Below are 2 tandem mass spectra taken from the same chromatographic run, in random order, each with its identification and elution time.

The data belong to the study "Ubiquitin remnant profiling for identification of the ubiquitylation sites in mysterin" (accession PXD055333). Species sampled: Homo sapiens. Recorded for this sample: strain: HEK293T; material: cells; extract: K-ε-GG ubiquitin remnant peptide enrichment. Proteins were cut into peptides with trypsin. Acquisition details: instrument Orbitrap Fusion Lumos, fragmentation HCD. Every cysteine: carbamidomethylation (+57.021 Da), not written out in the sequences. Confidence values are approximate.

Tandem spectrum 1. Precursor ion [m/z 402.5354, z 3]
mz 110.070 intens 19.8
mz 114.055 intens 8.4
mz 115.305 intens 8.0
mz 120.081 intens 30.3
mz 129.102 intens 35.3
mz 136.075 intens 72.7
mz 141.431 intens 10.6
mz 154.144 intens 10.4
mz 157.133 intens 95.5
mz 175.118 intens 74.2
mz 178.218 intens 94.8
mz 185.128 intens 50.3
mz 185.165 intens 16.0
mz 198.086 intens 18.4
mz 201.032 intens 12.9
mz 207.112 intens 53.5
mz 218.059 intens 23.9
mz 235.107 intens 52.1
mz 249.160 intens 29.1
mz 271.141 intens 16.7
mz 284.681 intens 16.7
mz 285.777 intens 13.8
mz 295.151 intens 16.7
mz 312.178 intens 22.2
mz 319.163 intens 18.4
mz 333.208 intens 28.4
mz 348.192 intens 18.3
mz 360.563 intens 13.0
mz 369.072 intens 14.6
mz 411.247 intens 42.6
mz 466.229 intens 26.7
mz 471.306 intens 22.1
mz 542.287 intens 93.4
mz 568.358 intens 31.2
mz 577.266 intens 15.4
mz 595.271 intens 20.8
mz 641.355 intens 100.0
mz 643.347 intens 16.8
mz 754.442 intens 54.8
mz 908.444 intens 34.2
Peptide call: GCAYIVMVHR (99%)
Labelled peaks:
imm H: 110.070
imm Y: 136.075
y(1): 175.118
b(2): 218.059
y(2)-NH3: 295.151
y(2): 312.178
internal AYI: 348.192
y(3): 411.247
y(4): 542.287
y(5): 641.355
y(6): 754.442
Eluted at 52.7 min

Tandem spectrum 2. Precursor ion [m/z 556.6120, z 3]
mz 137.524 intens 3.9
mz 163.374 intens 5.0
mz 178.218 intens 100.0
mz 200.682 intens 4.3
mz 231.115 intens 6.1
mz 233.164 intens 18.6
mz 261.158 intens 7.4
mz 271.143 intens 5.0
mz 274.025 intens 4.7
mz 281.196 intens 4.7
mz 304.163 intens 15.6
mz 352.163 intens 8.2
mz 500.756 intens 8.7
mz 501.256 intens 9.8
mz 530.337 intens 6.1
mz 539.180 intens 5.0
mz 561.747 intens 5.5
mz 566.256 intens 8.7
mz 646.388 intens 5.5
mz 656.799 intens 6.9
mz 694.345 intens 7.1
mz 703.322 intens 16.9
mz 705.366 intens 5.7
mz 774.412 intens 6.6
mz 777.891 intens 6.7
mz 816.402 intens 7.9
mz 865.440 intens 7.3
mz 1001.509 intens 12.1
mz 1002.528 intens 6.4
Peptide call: LK(gg)DYAFIHFDER (99%)
Labelled peaks:
y(2): 304.163
y(5) 2+: 352.163
y(4): 566.256
y(10) 2+: 656.799
y(5): 703.322
b(5): 705.366
y(6): 816.402
Eluted at 64.7 min